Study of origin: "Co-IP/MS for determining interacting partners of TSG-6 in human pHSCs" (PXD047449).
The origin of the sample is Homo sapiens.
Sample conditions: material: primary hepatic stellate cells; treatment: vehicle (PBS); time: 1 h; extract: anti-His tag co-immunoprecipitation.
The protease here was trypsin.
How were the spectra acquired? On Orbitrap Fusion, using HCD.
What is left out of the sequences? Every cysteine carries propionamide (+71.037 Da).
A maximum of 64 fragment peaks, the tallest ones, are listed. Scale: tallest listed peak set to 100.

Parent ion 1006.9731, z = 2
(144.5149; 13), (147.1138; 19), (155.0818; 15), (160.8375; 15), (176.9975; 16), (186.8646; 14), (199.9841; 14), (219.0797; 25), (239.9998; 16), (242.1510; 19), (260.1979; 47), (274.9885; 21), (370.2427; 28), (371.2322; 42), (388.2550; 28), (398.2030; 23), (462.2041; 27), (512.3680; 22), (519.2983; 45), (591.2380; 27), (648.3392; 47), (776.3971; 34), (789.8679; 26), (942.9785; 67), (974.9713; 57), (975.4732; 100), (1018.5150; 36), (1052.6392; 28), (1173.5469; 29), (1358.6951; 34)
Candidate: AM(ox)KDEEKM(ox)ELQEMQLK, probability 0.50; else AM(ox)KDEEKM(ox)EIQEMQLK, probability 0.50
Ions assigned (first sequence):
(144.5149; 13) = n/a, (147.1138; 19) = y1, (155.0818; 15) = b2-CH4SO, (160.8375; 15) = n/a, (176.9975; 16) = n/a, (186.8646; 14) = n/a, (199.9841; 14) = n/a, (219.0797; 25) = b2, (239.9998; 16) = n/a, (242.1510; 19) = int. LQ, (260.1979; 47) = y2, (274.9885; 21) = n/a, (370.2427; 28) = y3-H2O, (371.2322; 42) = y3-NH3, (388.2550; 28) = y3, (398.2030; 23) = b4-CH4SO, (462.2041; 27) = b4, (512.3680; 22) = n/a, (519.2983; 45) = y4, (591.2380; 27) = b5, (648.3392; 47) = y5, (776.3971; 34) = y6, (789.8679; 26) = n/a, (942.9785; 67) = n/a, (974.9713; 57) = precursor-CH4SO(2+), (975.4732; 100) = precursor-CH4SO(2+) iso1, (1018.5150; 36) = y8, (1052.6392; 28) = n/a, (1173.5469; 29) = b10-CH4SO, (1358.6951; 34) = y11-CH4SO